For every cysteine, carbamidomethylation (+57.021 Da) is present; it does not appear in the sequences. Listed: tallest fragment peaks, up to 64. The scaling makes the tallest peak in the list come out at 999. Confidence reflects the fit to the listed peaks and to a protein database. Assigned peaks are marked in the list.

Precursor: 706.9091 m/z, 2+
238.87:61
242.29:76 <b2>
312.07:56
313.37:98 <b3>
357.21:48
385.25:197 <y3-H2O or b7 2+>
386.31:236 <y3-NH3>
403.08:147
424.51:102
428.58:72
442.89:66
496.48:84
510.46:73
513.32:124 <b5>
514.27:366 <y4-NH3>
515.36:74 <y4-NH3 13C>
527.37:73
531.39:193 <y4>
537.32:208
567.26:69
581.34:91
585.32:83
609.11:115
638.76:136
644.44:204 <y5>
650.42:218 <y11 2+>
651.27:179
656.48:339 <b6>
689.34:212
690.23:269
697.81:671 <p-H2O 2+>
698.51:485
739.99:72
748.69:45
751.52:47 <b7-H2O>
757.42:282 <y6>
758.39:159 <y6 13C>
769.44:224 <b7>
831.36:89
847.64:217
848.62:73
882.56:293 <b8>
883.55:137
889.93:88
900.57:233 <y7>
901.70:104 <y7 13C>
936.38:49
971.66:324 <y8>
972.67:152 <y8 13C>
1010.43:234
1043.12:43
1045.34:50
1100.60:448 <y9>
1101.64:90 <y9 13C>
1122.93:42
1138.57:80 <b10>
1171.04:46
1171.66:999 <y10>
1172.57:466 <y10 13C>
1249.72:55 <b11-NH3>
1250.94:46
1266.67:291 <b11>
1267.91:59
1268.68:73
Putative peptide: LKAEAE[Methyl]LLQQQK
Confidence: fairly confident
Other possibilities: none found
Modified residues: methylation on E6
Theoretical neutral mass: 1411.8035 Da
Bond coverage: 10 of 11

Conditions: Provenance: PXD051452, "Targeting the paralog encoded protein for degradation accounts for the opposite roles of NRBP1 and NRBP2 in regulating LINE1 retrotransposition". organism=Homo sapiens. The proteins underwent trypsin digestion. Fragment m/z values are accurate only to about 0.5.